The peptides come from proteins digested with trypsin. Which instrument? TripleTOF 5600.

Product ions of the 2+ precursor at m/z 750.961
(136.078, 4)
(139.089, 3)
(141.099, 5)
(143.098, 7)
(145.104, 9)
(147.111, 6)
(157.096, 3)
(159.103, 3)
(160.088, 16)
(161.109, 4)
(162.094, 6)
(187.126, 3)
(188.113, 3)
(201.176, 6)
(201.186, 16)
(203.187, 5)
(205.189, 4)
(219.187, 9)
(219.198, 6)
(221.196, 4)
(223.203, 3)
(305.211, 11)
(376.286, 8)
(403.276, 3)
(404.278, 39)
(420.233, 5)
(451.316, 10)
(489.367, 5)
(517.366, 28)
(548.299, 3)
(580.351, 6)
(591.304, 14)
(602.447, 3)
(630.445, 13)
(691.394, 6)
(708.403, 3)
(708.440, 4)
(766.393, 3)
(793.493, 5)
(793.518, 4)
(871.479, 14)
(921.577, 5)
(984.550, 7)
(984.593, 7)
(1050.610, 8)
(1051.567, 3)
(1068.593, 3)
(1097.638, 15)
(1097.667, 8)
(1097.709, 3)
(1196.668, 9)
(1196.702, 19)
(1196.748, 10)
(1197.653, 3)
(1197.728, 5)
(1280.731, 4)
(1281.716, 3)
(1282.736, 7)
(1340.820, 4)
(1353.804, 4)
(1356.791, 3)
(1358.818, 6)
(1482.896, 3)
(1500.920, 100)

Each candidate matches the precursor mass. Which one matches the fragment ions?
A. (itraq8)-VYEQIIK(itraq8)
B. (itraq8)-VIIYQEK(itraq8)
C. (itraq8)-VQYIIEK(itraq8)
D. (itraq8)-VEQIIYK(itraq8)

B
For the b and y ions, the match counts are 5 for A, 11 for B, 6 for C and 4 for D.

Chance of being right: 99%
Ion assignments:
451.316: y(1)
580.351: y(2)
871.479: y(4)
984.550: y(5)
1097.638: y(6)
404.278: b(1)
517.366: b(2)
630.445: b(3)
793.518: b(4)
921.577: b(5)
1050.610: b(6)
691.394: y(3)-NH3
376.286: a(1)
489.367: a(2)
602.447: a(3)
1500.920: prec
136.078: imm(Y)
305.211: intact tag